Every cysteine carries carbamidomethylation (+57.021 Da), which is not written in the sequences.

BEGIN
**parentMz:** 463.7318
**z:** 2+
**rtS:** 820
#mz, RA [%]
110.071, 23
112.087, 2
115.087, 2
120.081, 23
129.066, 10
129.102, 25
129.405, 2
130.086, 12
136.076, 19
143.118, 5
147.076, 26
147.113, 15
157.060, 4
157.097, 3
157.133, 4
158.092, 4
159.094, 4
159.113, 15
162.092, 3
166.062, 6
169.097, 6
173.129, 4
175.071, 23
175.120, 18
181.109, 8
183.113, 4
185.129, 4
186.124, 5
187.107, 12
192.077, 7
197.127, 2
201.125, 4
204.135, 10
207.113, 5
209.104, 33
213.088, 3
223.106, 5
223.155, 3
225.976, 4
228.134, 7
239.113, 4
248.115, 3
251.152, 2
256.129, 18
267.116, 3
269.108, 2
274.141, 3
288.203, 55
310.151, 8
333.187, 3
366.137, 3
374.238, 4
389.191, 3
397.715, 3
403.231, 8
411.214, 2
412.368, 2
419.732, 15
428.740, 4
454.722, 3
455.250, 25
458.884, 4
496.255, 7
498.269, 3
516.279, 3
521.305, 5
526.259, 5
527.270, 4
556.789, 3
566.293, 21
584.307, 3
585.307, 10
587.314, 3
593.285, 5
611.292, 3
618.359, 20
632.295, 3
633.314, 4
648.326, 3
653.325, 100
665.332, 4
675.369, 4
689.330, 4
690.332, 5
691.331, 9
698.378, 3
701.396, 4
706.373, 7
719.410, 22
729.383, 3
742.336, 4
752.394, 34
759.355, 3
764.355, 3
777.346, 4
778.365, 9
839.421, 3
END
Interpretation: SSVSYDLR, 99%
Modifications: none; Molecular formula: C39H63N11O15; Cleavages seen: 7 of 7; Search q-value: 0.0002; Precursor neutral mass: 925.449 Da
Fragment annotation: [(112.09, "Imm-R-17"), (136.08, "Imm-Y"), (147.08, "a2"), (157.06, "b2-18"), (158.09, "y1-17"), (175.07, "b2"), (175.12, "y1"), (256.13, "b3-18"), (274.14, "b3"), (288.20, "y2"), (403.23, "y3"), (411.21, "y7-18(2+)"), (566.29, "y4"), (653.33, "y5"), (752.39, "y6"), (839.42, "y7")]

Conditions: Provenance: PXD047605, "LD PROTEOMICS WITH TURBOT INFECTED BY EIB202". The sample derives from Scophthalmus maximus. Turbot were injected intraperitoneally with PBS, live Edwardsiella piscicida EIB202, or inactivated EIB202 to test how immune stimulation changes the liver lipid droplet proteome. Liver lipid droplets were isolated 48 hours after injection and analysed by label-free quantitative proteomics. Sample conditions: material: liver lipid droplets; time: 48 hours post-injection; treatment: PBS injection (control). The protease used was trypsin. MS/MS on Q Exactive HF, fragmentation by HCD.